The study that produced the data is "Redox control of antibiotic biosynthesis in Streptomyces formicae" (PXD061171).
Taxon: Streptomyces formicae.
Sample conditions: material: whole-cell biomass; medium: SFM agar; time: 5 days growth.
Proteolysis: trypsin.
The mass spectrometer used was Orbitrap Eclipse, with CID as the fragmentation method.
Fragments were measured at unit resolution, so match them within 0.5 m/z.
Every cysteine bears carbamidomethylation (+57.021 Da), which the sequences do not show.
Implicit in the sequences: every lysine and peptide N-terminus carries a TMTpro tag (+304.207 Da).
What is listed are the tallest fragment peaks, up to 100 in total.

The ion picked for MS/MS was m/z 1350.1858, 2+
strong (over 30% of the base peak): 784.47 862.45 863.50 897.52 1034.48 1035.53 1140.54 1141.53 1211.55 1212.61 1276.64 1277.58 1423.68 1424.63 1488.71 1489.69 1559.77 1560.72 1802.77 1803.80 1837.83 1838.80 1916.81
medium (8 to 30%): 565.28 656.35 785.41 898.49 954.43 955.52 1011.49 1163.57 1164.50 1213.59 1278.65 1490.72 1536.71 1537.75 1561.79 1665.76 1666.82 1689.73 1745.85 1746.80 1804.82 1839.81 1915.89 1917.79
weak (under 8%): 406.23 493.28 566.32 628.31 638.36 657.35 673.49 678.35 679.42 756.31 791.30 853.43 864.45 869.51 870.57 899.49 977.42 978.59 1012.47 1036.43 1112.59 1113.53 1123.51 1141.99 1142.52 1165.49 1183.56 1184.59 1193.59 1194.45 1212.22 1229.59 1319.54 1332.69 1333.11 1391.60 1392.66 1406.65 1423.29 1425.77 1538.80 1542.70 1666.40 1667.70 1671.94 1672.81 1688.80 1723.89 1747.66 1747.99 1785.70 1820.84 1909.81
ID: TSYQLGGEAPDIEGDALIGWFR (prob. 99%)
Formula: C116[13C]7H184N28[15N]2O38
Theoretical neutral mass: 2698.3563 Da
Share of listed intensity explained: 48%
Cleavages seen: 18 of 21
Fragment matches: 406.23 b1, 493.28 b2, 565.28 y4, 566.32 y4 M+1, 628.31 a3, 638.36 b3-H2O, 656.35 b3, 657.35 b3 M+1, 678.35 y5, 679.42 y5 M+1, 756.31 a4, 784.47 b4, 785.41 b4 M+1, 791.30 y6, 862.45 y7, 869.51 a5, 897.52 b5, 898.49 b5 M+1, 954.43 b6, 955.52 b6 M+1, 977.42 y8, 978.59 y8 M+1, 1011.49 b7, 1012.47 b7 M+1, 1034.48 y9, 1112.59 a8, 1123.51 b8-NH3, 1140.54 b8, 1141.53 b8 M+1, 1163.57 y10, 1183.56 a9, 1193.59 b9-H2O, 1194.45 b9-NH3, 1211.55 b9, 1276.64 y11, 1391.60 y12, 1406.65 b11-NH3, 1423.68 b11, 1488.71 y13, 1536.71 b12, 1542.70 y14-NH3, 1559.77 y14, 1665.76 b13, 1688.80 y15, 1745.85 y16, 1802.77 y17, 1820.84 b15-NH3, 1837.83 b15, 1915.89 y18